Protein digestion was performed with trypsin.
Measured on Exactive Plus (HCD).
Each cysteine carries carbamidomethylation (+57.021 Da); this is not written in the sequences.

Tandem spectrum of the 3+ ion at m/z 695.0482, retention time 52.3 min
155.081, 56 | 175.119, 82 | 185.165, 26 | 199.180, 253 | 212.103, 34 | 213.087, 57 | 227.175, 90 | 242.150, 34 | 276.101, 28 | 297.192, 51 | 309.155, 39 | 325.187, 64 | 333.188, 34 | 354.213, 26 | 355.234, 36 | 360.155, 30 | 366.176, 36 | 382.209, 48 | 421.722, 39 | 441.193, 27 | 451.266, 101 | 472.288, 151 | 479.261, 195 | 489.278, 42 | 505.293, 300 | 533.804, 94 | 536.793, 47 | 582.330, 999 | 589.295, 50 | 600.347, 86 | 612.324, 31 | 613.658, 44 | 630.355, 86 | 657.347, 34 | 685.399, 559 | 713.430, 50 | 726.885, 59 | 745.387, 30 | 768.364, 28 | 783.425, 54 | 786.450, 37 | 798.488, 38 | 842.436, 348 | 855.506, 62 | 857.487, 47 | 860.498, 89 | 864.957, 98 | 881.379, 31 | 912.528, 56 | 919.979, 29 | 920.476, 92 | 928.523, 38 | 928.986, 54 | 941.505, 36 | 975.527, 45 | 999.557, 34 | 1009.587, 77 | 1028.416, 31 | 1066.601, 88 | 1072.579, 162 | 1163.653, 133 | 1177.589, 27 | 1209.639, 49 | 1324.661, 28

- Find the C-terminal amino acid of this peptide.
  R, arginine.

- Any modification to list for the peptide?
  No, none.

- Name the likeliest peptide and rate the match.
  LLQYIKDHPDFIQPVTR
Chance of being right: 0.99
Other candidates: nothing close

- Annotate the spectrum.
  y1 = 175.119 | y4 = 472.288 | y5 = 600.347 | y6 = 713.430 | y7 = 860.498 | y8 = 975.527 | y9 = 1072.579 | y9²⁺ = 536.793 | y10 = 1209.639 | y11 = 1324.661 | y12²⁺ = 726.885 | y13²⁺ = 783.425 | y14²⁺ = 864.957 | y15²⁺ = 928.986 | b2 = 227.175 | b3 = 355.234 | b10²⁺ = 612.324 | y5-H2O = 582.330 | y8-H2O²⁺ = 479.261 | y15-H2O²⁺ = 919.979 | y15-NH3²⁺ = 920.476 | a2 = 199.180 | PD internal = 213.087 | LQ internal = 242.150 | QPV internal = 325.187 | PDF internal = 360.155
Probably co-isolated: IIPGPGGLPVGVTGR (2+), giving y3 = 333.188 | y5 = 489.278 | y7 = 685.399 | y8 = 798.488 | y9 = 855.506 | y10 = 912.528 | y12 = 1066.601 | y13 = 1163.653